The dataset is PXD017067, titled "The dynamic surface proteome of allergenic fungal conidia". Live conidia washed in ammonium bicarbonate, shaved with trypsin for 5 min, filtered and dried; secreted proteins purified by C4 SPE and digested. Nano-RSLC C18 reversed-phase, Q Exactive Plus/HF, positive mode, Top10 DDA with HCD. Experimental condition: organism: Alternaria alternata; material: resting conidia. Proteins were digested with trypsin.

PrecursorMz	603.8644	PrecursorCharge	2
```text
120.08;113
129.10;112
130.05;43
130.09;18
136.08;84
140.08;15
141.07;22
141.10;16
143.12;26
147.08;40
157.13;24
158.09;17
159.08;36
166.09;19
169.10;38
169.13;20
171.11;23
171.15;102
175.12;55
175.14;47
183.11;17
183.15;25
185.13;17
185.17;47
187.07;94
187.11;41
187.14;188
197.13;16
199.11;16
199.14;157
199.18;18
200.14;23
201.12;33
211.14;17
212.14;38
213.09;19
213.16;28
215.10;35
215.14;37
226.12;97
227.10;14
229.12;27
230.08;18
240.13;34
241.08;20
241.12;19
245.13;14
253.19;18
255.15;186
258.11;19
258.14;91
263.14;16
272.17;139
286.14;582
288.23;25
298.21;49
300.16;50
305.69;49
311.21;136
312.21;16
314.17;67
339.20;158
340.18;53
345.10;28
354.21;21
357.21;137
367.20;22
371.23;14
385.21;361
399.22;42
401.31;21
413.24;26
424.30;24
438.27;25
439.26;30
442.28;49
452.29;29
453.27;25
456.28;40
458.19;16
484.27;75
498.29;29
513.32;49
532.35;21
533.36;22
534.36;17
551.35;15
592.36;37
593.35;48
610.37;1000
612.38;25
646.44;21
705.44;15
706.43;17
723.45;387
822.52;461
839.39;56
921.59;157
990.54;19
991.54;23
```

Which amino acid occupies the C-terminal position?
Arginine [R].

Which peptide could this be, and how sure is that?
ADVVVIPAGIPR
Probability: 99%

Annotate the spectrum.
internal-PA-CO 141.10 | internal-GI-CO 143.12 | y1-NH3 158.09 | a2 159.08 | internal-PA 169.10 | internal-GI 171.11 | internal-VV-CO 171.15 | y1 175.12 | internal-IP-CO 183.15 | internal-VI-CO 185.17 | b2 187.07 | internal-DV-CO 187.11 | internal-VV 199.14 | internal-IP 211.14 | internal-VI 213.16 | internal-DV 215.10 | internal-PAG 226.12 | y2-NH3 255.15 | a3 258.14 | y2 272.17 | b3 286.14 | internal-VVV 298.21 | y6^2 305.69 | internal-DVV 314.17 | internal-IPAG 339.20 | a4 357.21 | b4-H2O 367.20 | b4 385.21 | y4 442.28 | a5 456.28 | b5 484.27 | y5 513.32 | y6-NH3 593.35 | y6 610.37 | y7-NH3 706.43 | y7 723.45 | y8 822.52 | y9 921.59

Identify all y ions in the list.
y1, y2, y4, y5, y6, y7, y8 and y9.

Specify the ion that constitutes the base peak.
At m/z 610.37: y6, corresponding to the last 6 residues (PAGIPR), charge 1+.

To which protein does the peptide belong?
Malate dehydrogenase (AA0117_g4160, A0A177DKQ6, Alternaria alternata), residues 71 to 82 (other genes whose proteins hold it: 1).

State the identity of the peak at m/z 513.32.
The peak at m/z 513.32 comes from y5, that is, the last 5 residues (AGIPR), charge 1+.